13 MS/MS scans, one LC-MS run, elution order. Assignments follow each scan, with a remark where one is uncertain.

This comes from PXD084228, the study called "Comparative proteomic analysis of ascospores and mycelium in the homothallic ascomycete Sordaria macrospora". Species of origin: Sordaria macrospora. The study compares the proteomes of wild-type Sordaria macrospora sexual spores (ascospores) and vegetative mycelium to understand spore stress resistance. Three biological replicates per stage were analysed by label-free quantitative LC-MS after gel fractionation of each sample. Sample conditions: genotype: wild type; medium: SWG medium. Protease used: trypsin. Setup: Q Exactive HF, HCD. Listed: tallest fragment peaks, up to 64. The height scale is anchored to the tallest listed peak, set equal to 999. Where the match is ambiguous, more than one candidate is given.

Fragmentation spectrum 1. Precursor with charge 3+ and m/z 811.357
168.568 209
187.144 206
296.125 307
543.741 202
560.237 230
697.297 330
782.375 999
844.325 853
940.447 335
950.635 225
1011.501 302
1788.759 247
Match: HM(+15.99)SPEVM(+15.99)PDTYTASAPGHSGAEK, low, 60%
Identified fragments:
168.568 209 unknown
187.144 206 unknown
296.125 307 unknown
543.741 202 unknown
560.237 230 unknown
697.297 330 b6
782.375 999 y8
844.325 853 b7
940.447 335 y10
950.635 225 unknown
1011.501 302 y11
1788.759 247 unknown

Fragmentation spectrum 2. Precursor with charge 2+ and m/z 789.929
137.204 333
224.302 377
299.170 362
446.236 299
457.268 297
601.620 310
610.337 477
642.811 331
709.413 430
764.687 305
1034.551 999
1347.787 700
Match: LANFVSTHVVHQAR, high, 90%
Identified fragments:
137.204 333 unknown
224.302 377 unknown
299.170 362 b3
446.236 299 b4
457.268 297 unknown
601.620 310 unknown
610.337 477 y5
642.811 331 unknown
709.413 430 y6
764.687 305 unknown
1034.551 999 y9
1347.787 700 unknown

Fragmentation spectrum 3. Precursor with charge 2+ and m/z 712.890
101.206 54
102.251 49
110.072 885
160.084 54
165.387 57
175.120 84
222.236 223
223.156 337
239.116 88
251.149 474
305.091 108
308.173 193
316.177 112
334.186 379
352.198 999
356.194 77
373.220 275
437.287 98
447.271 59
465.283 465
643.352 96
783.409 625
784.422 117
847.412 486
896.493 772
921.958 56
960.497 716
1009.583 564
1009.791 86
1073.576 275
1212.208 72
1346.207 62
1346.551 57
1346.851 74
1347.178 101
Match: LTHLLGM(+15.99)AQAPTR, very high, 99%
Identified fragments:
101.206 54 unknown
102.251 49 unknown
110.072 885 imm(H)
160.084 54 unknown
165.387 57 unknown
175.120 84 y1
222.236 223 unknown
223.156 337 internal-HL-CO
239.116 88 internal-TH
251.149 474 internal-HL
305.091 108 unknown
308.173 193 unknown
316.177 112 unknown
334.186 379 b3-H2O
352.198 999 b3
356.194 77 y3-NH3
373.220 275 y3
437.287 98 a4
447.271 59 b4-H2O
465.283 465 b4
643.352 96 y6
783.409 625 y8-CH4SO
784.422 117 unknown
847.412 486 y8
896.493 772 y9-CH4SO
921.958 56 unknown
960.497 716 y9
1009.583 564 y10-CH4SO
1009.791 86 unknown
1073.576 275 y10
1212.208 72 unknown
1346.207 62 unknown
1346.551 57 unknown
1346.851 74 unknown
1347.178 101 unknown

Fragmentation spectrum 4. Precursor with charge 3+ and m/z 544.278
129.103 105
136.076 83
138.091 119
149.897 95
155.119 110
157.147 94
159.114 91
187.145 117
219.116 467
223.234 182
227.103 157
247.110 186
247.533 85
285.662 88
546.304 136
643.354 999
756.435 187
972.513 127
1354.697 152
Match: M(+15.99)VSVPESELPENKR, high, 90%
Identified fragments:
129.103 105 unknown
136.076 83 unknown
138.091 119 unknown
149.897 95 unknown
155.119 110 unknown
157.147 94 unknown
159.114 91 unknown
187.145 117 unknown
219.116 467 a2
223.234 182 unknown
227.103 157 internal-PE
247.110 186 b2
247.533 85 unknown
285.662 88 unknown
546.304 136 y4
643.354 999 y5
756.435 187 y6
972.513 127 y8
1354.697 152 unknown

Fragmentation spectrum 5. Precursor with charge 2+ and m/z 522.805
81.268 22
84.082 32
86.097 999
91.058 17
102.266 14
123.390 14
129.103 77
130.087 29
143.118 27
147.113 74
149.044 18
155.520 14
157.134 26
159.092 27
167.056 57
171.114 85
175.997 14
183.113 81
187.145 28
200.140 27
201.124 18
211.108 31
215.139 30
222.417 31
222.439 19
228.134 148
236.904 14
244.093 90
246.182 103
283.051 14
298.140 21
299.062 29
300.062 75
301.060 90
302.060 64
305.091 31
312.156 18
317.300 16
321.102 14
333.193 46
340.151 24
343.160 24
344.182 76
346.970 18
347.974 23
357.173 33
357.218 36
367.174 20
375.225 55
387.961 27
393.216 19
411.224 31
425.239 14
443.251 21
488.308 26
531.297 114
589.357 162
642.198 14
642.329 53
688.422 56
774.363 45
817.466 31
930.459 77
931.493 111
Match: INEVTLEVK, high, 90%
Identified fragments:
81.268 22 unknown
84.082 32 imm(K-NH3)
86.097 999 imm(L/I)
91.058 17 unknown
102.266 14 unknown
123.390 14 unknown
129.103 77 y1-H2O
130.087 29 y1-NH3
143.118 27 unknown
147.113 74 y1
149.044 18 unknown
155.520 14 unknown
157.134 26 unknown
159.092 27 unknown
167.056 57 unknown
171.114 85 unknown
175.997 14 unknown
183.113 81 internal-VT-H2O
187.145 28 internal-TL-CO
200.140 27 a2
201.124 18 internal-VT
211.108 31 b2-NH3
215.139 30 internal-TL
222.417 31 unknown
222.439 19 unknown
228.134 148 b2
236.904 14 unknown
244.093 90 internal-NE
246.182 103 y2
283.051 14 unknown
298.140 21 unknown
299.062 29 unknown
300.062 75 unknown
301.060 90 unknown
302.060 64 unknown
305.091 31 unknown
312.156 18 unknown
317.300 16 unknown
321.102 14 unknown
333.193 46 unknown
340.151 24 b3-NH3
343.160 24 internal-NEV
344.182 76 internal-TLE
346.970 18 unknown
347.974 23 unknown
357.173 33 b3
357.218 36 y3-H2O
367.174 20 unknown
375.225 55 y3
387.961 27 unknown
393.216 19 unknown
411.224 31 unknown
425.239 14 unknown
443.251 21 internal-EVTL
488.308 26 y4
531.297 114 unknown
589.357 162 y5
642.198 14 unknown
642.329 53 unknown
688.422 56 y6
774.363 45 unknown
817.466 31 y7
930.459 77 unknown
931.493 111 y8

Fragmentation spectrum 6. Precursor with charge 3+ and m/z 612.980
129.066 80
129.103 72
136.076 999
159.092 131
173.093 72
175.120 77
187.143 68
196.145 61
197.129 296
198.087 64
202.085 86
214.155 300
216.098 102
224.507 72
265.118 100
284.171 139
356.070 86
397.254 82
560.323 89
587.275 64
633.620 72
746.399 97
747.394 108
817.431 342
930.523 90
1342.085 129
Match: QIYEASNTLAWYLHK, high, 90%
Identified fragments:
129.066 80 unknown
129.103 72 y1-H2O
136.076 999 imm(Y)
159.092 131 imm(W)
173.093 72 unknown
175.120 77 unknown
187.143 68 unknown
196.145 61 unknown
197.129 296 unknown
198.087 64 internal-NT-H2O
202.085 86 unknown
214.155 300 a2
216.098 102 internal-NT
224.507 72 unknown
265.118 100 unknown
284.171 139 y2
356.070 86 unknown
397.254 82 y3
560.323 89 y4
587.275 64 b5-H2O
633.620 72 unknown
746.399 97 y5
747.394 108 unknown
817.431 342 y6
930.523 90 y7
1342.085 129 unknown

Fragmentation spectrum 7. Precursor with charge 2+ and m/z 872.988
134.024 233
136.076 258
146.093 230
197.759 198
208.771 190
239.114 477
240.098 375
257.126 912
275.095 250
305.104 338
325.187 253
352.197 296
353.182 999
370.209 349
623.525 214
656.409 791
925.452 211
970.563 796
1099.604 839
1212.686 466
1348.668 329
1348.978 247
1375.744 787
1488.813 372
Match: QQIYLEVSQPSALLR, high, 90%
Identified fragments:
134.024 233 unknown
136.076 258 imm(Y)
146.093 230 unknown
197.759 198 unknown
208.771 190 unknown
239.114 477 b2-H2O
240.098 375 b2-NH3
257.126 912 b2
275.095 250 unknown
305.104 338 unknown
325.187 253 unknown
352.197 296 b3-H2O
353.182 999 b3-NH3
370.209 349 b3
623.525 214 unknown
656.409 791 y6
925.452 211 unknown
970.563 796 y9
1099.604 839 y10
1212.686 466 y11
1348.668 329 unknown
1348.978 247 unknown
1375.744 787 y12
1488.813 372 y13

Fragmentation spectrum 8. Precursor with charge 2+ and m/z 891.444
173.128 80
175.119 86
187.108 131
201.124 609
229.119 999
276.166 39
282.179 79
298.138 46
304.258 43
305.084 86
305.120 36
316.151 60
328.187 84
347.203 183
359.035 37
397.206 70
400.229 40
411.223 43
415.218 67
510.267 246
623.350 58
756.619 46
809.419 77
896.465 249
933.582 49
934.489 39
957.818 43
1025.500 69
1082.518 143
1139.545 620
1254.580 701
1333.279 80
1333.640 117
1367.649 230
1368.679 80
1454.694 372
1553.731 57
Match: VEVSLDGGESWLYATR, very high, 99%
Identified fragments:
173.128 80 unknown
175.119 86 y1
187.108 131 internal-VS
201.124 609 a2
229.119 999 b2
276.166 39 y2
282.179 79 unknown
298.138 46 internal-EVS-H2O
304.258 43 unknown
305.084 86 unknown
305.120 36 unknown
316.151 60 internal-EVS
328.187 84 b3
347.203 183 y3
359.035 37 unknown
397.206 70 b4-H2O
400.229 40 unknown
411.223 43 unknown
415.218 67 b4
510.267 246 y4
623.350 58 y5
756.619 46 unknown
809.419 77 y6
896.465 249 y7
933.582 49 unknown
934.489 39 unknown
957.818 43 unknown
1025.500 69 y8
1082.518 143 y9
1139.545 620 y10
1254.580 701 y11
1333.279 80 unknown
1333.640 117 unknown
1367.649 230 y12
1368.679 80 unknown
1454.694 372 y13
1553.731 57 y14

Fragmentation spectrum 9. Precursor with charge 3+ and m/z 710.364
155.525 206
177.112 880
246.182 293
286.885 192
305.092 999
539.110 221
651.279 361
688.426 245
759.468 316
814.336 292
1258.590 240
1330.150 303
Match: M(+15.99)VGSLM(+15.99)YLSEVQATVLEVK, high, 90%
Identified fragments:
155.525 206 unknown
177.112 880 unknown
246.182 293 y2
286.885 192 unknown
305.092 999 unknown
539.110 221 unknown
651.279 361 b6
688.426 245 y6
759.468 316 y7
814.336 292 b7
1258.590 240 unknown
1330.150 303 unknown

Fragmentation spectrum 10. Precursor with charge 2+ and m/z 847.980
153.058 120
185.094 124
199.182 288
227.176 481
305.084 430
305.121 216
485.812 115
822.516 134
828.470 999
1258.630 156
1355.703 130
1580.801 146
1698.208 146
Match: LLLPSVEDPSIWAVR, high, 90%
Identified fragments:
153.058 120 unknown
185.094 124 internal-PS
199.182 288 a2
227.176 481 b2
305.084 430 unknown
305.121 216 unknown
485.812 115 unknown
822.516 134 unknown
828.470 999 y7
1258.630 156 y11
1355.703 130 y12
1580.801 146 unknown
1698.208 146 unknown

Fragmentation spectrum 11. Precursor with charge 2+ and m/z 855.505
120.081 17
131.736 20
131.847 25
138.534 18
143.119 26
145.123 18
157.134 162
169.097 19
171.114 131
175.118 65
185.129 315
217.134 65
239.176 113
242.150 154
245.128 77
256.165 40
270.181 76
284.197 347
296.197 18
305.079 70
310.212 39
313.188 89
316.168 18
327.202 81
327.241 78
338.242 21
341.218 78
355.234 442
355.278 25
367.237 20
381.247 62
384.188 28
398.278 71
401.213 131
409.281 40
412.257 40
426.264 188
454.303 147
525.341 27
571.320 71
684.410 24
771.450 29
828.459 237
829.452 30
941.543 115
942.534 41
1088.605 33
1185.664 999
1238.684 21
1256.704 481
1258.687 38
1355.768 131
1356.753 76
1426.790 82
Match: ALVAVAPFIGSIGLPER, very high, 99%
Identified fragments:
120.081 17 imm(F)
131.736 20 unknown
131.847 25 unknown
138.534 18 unknown
143.119 26 internal-VA-CO
145.123 18 unknown
157.134 162 a2
169.097 19 internal-AP
171.114 131 internal-VA
175.118 65 y1
185.129 315 b2
217.134 65 internal-PF-CO
239.176 113 unknown
242.150 154 internal-AVA
245.128 77 internal-PF
256.165 40 unknown
270.181 76 internal-VAV
284.197 347 b3
296.197 18 unknown
305.079 70 unknown
310.212 39 unknown
313.188 89 unknown
316.168 18 internal-APF
327.202 81 unknown
327.241 78 a4
338.242 21 unknown
341.218 78 internal-VAVA
355.234 442 b4
355.278 25 unknown
367.237 20 unknown
381.247 62 unknown
384.188 28 y3-NH3
398.278 71 unknown
401.213 131 y3
409.281 40 unknown
412.257 40 unknown
426.264 188 unknown
454.303 147 b5
525.341 27 b6
571.320 71 y5
684.410 24 y6
771.450 29 unknown
828.459 237 y8
829.452 30 unknown
941.543 115 y9
942.534 41 unknown
1088.605 33 y10
1185.664 999 y11
1238.684 21 y12-H2O
1256.704 481 y12
1258.687 38 unknown
1355.768 131 y13
1356.753 76 unknown
1426.790 82 unknown

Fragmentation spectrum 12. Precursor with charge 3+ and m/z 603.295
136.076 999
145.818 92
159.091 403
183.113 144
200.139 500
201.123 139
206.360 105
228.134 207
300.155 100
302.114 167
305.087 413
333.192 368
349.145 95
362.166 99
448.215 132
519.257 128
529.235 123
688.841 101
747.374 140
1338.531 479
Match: NLWDIAYNADLADWK, high, 90%
Identified fragments:
136.076 999 imm(Y)
145.818 92 unknown
159.091 403 imm(W)
183.113 144 unknown
200.139 500 a2
201.123 139 unknown
206.360 105 unknown
228.134 207 b2
300.155 100 internal-DIA
302.114 167 internal-WD
305.087 413 unknown
333.192 368 y2
349.145 95 unknown
362.166 99 unknown
448.215 132 y3
519.257 128 y4
529.235 123 b4
688.841 101 y12-H2O++
747.374 140 y6
1338.531 479 unknown

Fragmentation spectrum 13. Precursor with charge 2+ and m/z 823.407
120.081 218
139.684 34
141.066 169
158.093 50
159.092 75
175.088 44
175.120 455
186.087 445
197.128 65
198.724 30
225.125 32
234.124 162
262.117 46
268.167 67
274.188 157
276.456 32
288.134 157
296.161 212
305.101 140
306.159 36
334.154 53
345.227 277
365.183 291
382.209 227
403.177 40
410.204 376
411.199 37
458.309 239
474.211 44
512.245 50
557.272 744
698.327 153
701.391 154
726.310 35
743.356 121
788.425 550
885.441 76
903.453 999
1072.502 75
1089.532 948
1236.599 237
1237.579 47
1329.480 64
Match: (-17.03)-QLANFWDSNELAVR, very high, 99%
Identified fragments:
120.081 218 imm(F)
139.684 34 unknown
141.066 169 unknown
158.093 50 y1-NH3
159.092 75 imm(W)
175.088 44 unknown
175.120 455 y1
186.087 445 internal-AN
197.128 65 a2
198.724 30 unknown
225.125 32 b2
234.124 162 internal-NF-CO
262.117 46 internal-NF
268.167 67 a3
274.188 157 y2
276.456 32 unknown
288.134 157 unknown
296.161 212 b3
305.101 140 unknown
306.159 36 internal-FW-CO
334.154 53 internal-FW
345.227 277 y3
365.183 291 unknown
382.209 227 a4
403.177 40 unknown
410.204 376 b4
411.199 37 unknown
458.309 239 y4
474.211 44 unknown
512.245 50 unknown
557.272 744 b5
698.327 153 unknown
701.391 154 y6
726.310 35 unknown
743.356 121 b6
788.425 550 y7
885.441 76 y8-H2O
903.453 999 y8
1072.502 75 y9-NH3
1089.532 948 y9
1236.599 237 y10
1237.579 47 unknown
1329.480 64 unknown